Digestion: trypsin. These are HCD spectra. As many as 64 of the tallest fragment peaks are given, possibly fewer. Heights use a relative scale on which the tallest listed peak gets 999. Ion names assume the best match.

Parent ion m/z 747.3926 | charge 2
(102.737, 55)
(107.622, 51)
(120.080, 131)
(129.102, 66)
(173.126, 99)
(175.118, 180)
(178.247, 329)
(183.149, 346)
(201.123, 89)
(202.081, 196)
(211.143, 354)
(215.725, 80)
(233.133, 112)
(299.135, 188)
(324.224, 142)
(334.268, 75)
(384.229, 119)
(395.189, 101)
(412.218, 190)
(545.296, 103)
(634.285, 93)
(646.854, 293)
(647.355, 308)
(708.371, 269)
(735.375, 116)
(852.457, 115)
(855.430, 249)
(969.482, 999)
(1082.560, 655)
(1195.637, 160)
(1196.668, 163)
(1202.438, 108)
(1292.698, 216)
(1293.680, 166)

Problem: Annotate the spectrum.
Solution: 175.118 = y1; 545.296 = y4; 708.371 = y5; 855.430 = y6; 969.482 = y7; 1082.560 = y8; 1195.637 = y9; 1292.698 = y10; 646.854 = y10(2+); 202.081 = b2; 299.135 = b3; 412.218 = b4; 395.189 = b4-NH3; 183.149 = PL-CO internal; 211.143 = PL internal; 120.080 = imm F; 647.355 = y10(2+) iso1

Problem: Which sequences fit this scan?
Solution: SNPLINFYQELR - secure, 99%

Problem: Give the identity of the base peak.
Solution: m/z 969.482 = y7; the last 7 residues (NFYQELR), charge 1+.

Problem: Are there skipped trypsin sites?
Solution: No, none.

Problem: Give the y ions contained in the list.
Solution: y1, y4, y5, y6, y7, y8, y9 and y10.

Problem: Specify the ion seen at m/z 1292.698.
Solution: The peak at m/z 1292.698 is y10: the last 10 residues (PLINFYQELR), charge 1+.